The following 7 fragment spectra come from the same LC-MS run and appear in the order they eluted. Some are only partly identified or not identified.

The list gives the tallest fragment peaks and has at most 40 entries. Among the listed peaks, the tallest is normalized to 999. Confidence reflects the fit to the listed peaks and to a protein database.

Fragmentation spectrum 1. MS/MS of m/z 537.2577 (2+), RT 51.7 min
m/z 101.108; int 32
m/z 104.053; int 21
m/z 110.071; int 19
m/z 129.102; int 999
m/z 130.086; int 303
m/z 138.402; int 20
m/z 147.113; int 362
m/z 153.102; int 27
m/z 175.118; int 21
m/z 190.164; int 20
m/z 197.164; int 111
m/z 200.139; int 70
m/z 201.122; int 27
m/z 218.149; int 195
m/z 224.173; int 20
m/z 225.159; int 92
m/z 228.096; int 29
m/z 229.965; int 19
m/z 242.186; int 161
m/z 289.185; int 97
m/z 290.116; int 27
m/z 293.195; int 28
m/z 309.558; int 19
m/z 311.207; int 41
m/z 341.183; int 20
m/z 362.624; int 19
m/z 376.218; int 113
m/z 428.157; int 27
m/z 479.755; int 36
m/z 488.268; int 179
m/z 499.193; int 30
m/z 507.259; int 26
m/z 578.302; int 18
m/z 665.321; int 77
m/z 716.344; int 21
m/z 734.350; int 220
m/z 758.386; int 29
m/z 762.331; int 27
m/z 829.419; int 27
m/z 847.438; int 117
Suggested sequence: KLS(ph)SAMSAAK
Match confidence: 98%
Mods: phosphorylation on S3
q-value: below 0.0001
Measured neutral mass: 1072.501 Da
Ion assignments: 147.113 (y(1)), 218.149 (y(2)), 289.185 (y(3)), 376.218 (y(4)), 507.259 (y(5)), 578.302 (y(6)), 665.321 (y(7)), 242.186 (b(2)), 129.102 (y(1)-18), 130.086 (y(1)-17), 200.139 (y(2)-18), 201.122 (y(2)-17), 734.350 (y(8)-98), 847.438 (y(9)-98), 224.173 (b(2)-18), 225.159 (b(2)-17), 311.207 (b(3)-98), 758.386 (b(8)-98), 829.419 (b(9)-98), 101.108 (a(1)), 488.268 (p-98^2), 290.116 (internal SAM), 104.053 (immonium M)

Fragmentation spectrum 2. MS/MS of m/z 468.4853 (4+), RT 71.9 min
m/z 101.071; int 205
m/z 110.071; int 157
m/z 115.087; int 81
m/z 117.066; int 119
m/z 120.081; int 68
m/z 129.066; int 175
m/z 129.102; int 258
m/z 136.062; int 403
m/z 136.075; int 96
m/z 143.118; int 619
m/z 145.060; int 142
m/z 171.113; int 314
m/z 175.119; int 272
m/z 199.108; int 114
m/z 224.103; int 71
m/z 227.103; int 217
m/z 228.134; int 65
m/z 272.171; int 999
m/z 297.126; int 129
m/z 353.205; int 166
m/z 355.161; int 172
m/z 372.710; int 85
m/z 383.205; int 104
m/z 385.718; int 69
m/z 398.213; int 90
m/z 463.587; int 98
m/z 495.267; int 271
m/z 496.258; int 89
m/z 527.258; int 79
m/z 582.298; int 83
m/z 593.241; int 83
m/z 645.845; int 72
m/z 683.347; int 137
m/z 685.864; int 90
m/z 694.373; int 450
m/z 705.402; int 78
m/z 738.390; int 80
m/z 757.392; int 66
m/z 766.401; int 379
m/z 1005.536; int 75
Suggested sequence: AGLGSPERPPKTSPGS(ph)PR
Match confidence: 99%
Mods: phosphorylation on S16
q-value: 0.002
Measured neutral mass: 1869.912 Da
Ion assignments: 175.119 (y(1)), 272.171 (y(2)), 593.241 (y(5)), 297.126 (y(5)^2), 129.066 (b(2)), 398.213 (y(4)-98), 495.267 (y(5)-98), 582.298 (y(6)-98), 683.347 (y(7)-98), 645.845 (y(12)-98^2), 694.373 (y(13)-98^2), 766.401 (y(15)-98^2), 101.071 (a(2)), 117.066 (internal GS-28), 143.118 (internal GL-28), 145.060 (internal GS), 171.113 (internal GL), 199.108 (internal PE-28), 227.103 (internal PE), 228.134 (internal GLG), 383.205 (internal PER), 705.402 (internal PERPPK)

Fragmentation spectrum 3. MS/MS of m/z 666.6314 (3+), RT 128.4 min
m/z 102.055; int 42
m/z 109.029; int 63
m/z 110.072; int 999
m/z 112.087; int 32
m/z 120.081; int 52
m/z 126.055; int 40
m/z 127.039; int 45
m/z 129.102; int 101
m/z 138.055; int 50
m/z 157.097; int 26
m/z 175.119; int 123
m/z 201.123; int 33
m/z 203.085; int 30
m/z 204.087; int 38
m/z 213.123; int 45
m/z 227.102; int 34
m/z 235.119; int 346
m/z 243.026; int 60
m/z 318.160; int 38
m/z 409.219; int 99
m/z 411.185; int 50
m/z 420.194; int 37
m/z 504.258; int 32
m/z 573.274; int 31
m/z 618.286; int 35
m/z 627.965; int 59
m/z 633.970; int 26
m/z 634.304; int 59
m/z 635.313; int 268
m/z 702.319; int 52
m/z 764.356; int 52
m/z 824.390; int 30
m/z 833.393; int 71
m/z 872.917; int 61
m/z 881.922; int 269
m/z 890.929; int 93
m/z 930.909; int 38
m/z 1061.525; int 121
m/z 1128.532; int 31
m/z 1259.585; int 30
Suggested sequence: HPSYRS(ph)EPSLEPESFR
Match confidence: 75%
Other contenders: HPS(ph)YRSEPSLEPESFR [20%]
Same sequence; the site is what is uncertain.
Measured neutral mass: 1996.872 Da
Ion assignments under the best match: 175.119 (y(1)), 409.219 (y(3)), 635.313 (y(5)), 318.160 (y(5)^2), 764.356 (y(6)), 1061.525 (y(9)), 930.909 (y(15)^2), 235.119 (b(2)), 618.286 (y(5)-17), 1259.585 (y(11)-98), 833.393 (y(14)-98^2), 881.922 (y(15)-98^2), 420.194 (b(7)-98^2), 633.970 (p-98^3), 201.123 (internal SL), 227.102 (internal EP), 504.258 (internal PSYR), 102.055 (immonium E), 110.072 (immonium H), 112.087 (immonium R-17), 120.081 (immonium F)

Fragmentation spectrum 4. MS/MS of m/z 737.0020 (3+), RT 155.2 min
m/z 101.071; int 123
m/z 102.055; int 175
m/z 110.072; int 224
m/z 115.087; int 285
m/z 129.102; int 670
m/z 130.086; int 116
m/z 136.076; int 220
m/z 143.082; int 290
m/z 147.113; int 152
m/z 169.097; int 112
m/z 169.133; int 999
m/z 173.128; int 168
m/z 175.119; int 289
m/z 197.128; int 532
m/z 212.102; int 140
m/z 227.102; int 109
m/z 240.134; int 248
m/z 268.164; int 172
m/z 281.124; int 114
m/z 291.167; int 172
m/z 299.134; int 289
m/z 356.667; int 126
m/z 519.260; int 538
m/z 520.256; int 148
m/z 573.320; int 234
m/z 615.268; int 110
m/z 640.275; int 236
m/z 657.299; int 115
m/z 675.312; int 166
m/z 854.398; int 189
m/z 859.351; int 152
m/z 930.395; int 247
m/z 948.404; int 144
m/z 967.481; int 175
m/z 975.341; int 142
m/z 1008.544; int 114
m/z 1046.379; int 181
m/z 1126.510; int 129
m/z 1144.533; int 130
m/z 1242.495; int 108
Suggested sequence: AASSPSNPAALPVASDSS(ph)PMGSK
Match confidence: 70%
Other contenders: AASSPSNPAALPVASDS(ph)SPMGSK [20%]
Same sequence; the site is what is uncertain.
Measured neutral mass: 2207.984 Da
Ion assignments under the best match: 147.113 (y(1)), 291.167 (y(3)), 519.260 (y(5)), 975.341 (y(9)), 1046.379 (y(10)), 1242.495 (y(12)), 143.082 (b(2)), 615.268 (b(7)), 854.398 (b(10)), 967.481 (b(11)), 129.102 (y(1)-18), 130.086 (y(1)-17), 675.312 (y(7)-98), 948.404 (y(10)-98), 1144.533 (y(12)-98), 212.102 (b(3)-18), 299.134 (b(4)-18), 115.087 (a(2)), 240.134 (internal PAA), 268.164 (internal PVA)

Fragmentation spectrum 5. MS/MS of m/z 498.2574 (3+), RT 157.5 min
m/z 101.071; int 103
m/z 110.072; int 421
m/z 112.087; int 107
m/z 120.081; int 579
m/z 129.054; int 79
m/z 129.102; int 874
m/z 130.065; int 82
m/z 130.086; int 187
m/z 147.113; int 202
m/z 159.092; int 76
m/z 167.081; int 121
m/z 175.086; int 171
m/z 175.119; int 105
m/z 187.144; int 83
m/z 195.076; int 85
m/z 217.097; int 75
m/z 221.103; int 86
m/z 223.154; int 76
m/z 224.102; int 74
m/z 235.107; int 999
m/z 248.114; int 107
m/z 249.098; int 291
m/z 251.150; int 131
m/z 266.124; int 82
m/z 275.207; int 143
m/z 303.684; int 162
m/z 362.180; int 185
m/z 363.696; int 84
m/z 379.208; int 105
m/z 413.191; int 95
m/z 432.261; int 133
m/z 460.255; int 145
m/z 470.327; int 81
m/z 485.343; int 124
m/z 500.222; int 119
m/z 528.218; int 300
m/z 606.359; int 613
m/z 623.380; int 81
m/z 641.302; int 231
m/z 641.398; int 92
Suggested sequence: DFQHLISS(ph)PLKK
Match confidence: 65%
Other contenders: DFQHLIS(ph)SPLKK [35%]
Same sequence; the site is what is uncertain.
Measured neutral mass: 1491.750 Da
Ion assignments under the best match: 147.113 (y(1)), 275.207 (y(2)), 485.343 (y(4)), 528.218 (b(4)), 641.302 (b(5)), 129.102 (y(1)-18), 130.086 (y(1)-17), 641.398 (y(6)-98), 235.107 (a(2)), 500.222 (a(4)), 223.154 (internal HL-28), 251.150 (internal HL), 266.124 (internal QH), 379.208 (internal QHL), 413.191 (internal FQH), 101.071 (immonium Q), 110.072 (immonium H), 120.081 (immonium F)

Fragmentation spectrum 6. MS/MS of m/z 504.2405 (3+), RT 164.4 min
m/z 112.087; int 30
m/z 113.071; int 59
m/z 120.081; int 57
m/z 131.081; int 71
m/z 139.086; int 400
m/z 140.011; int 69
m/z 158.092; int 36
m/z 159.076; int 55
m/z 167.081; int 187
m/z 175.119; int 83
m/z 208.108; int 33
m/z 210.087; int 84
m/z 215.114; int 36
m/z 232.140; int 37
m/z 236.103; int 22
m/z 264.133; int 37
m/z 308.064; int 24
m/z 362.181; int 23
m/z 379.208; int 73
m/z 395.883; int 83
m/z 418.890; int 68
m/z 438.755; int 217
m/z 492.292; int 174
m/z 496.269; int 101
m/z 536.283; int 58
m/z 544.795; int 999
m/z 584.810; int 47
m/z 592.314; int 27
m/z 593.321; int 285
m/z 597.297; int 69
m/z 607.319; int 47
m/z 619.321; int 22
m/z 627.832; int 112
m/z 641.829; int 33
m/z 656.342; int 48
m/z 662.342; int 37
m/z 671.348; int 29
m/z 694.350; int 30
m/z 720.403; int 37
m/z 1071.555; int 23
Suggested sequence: ASS(ph)PPDRIDIFGR
Match confidence: 99%
Mods: phosphorylation on S3
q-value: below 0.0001
Measured neutral mass: 1509.700 Da
Ion assignments: 175.119 (y(1)), 232.140 (y(2)), 379.208 (y(3)), 492.292 (y(4)), 607.319 (y(5)), 720.403 (y(6)), 438.755 (y(7)^2), 496.269 (y(8)^2), 544.795 (y(9)^2), 593.321 (y(10)^2), 395.883 (y(10)^3), 159.076 (b(2)), 158.092 (y(1)-17), 215.114 (y(2)-17), 362.181 (y(3)-17), 1071.555 (y(9)-17), 536.283 (y(9)-17^2), 584.810 (y(10)-17^2), 627.832 (y(11)-98^2), 671.348 (y(12)-98^2), 308.064 (b(3)-18), 131.081 (a(2)), 597.297 (internal PDRID), 694.350 (internal PPDRID), 112.087 (immonium R-17), 120.081 (immonium F)

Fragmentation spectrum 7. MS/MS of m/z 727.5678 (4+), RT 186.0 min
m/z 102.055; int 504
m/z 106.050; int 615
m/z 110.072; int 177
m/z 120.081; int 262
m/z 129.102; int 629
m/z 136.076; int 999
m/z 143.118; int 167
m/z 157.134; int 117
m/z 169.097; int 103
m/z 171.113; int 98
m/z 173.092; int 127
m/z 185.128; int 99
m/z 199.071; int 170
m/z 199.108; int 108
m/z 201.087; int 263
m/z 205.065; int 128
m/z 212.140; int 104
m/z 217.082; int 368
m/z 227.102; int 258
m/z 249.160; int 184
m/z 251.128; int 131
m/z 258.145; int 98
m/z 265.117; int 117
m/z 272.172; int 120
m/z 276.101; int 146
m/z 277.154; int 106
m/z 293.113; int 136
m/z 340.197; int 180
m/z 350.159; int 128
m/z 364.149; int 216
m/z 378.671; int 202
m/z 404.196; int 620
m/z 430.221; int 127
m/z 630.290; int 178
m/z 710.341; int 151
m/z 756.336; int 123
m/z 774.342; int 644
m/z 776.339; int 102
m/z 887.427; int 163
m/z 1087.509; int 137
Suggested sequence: KM(ox)GAPESGLAEYLFDKHTLGDS(ph)DNES
Match confidence: 40%
Other contenders: KM(ox)GAPESGLAEYLFDKHTLGDSDNES(ph) [20%]; KM(ox)GAPESGLAEYLFDKHT(ph)LGDSDNES [20%]; KM(ox)GAPESGLAEY(ph)LFDKHTLGDSDNES [5%]
Same sequence; the site is what is uncertain.
Measured neutral mass: 2906.242 Da
Ion assignments under the best match: 106.050 (y(1)), 404.196 (b(4)), 251.128 (b(5)^2), 630.290 (b(6)), 774.342 (b(8)), 887.427 (b(9)), 1087.509 (b(11)), 217.082 (y(2)-18), 212.140 (b(2)-64), 340.197 (b(4)-64), 350.159 (b(7)-18^2), 710.341 (b(8)-64), 756.336 (b(8)-18), 378.671 (b(8)-18^2), 143.118 (internal GL-28), 157.134 (internal LA-28), 169.097 (internal AP), 171.113 (internal GL), 173.092 (internal AE-28), 185.128 (internal LA), 199.108 (internal PE-28), 201.087 (internal AE), 205.065 (internal M(ox)G), 227.102 (internal PE), 249.160 (internal YL-28), 258.145 (internal SGL), 265.117 (internal EY-28), 276.101 (internal M(ox)GA), 277.154 (internal YL), 293.113 (internal EY), 364.149 (internal AEY), 102.055 (immonium E), 110.072 (immonium H), 120.081 (immonium F), 136.076 (immonium Y)

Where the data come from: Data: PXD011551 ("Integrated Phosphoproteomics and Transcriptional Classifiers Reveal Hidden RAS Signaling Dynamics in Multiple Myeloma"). The material is from Homo sapiens. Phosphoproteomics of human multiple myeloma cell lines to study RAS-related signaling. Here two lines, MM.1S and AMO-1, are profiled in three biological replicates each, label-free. Recorded for this sample: health: multiple myeloma; strain: AMO-1; extract: phosphopeptide enrichment (Fe3+-IMAC). Digest: trypsin. Note that the data were acquired on Q Exactive Plus with HCD fragmentation.